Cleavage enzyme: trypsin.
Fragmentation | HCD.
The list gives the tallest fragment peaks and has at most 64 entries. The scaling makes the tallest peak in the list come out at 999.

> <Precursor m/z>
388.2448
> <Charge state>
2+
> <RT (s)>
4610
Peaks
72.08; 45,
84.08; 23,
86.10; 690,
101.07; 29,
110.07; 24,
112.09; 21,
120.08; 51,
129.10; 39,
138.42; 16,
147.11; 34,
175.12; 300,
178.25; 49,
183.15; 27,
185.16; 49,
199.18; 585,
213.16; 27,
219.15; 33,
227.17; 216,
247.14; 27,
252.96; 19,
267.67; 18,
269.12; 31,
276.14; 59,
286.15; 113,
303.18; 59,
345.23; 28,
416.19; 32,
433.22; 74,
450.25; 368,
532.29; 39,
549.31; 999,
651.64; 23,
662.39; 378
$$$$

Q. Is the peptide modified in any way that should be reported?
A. No modification to report.

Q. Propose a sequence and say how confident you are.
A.
1) LLVFGAR (highly likely)

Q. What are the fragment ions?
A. y5 (549.31), immonium L/I (86.10), a2 (199.18), y6 (662.39), y4 (450.25), y1 (175.12), b2 (227.17), y3-NH3 (286.15), y4-NH3 (433.22), y3 (303.18), immonium F (120.08), int. LV-CO (185.16), immonium V (72.08), y5-NH3 (532.29), int. VF-CO (219.15), int. LV (213.16), int. VF (247.14), immonium R-NH3 (112.09)

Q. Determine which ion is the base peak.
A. The peak at m/z 549.31 is the ion y5, which here means the last 5 residues (VFGAR), charge 1+.

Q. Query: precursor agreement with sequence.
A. Using the theoretical m/z of 388.2449, one obtains an error of -0.2 ppm.

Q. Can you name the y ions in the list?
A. y1, y3, y4, y5 and y6.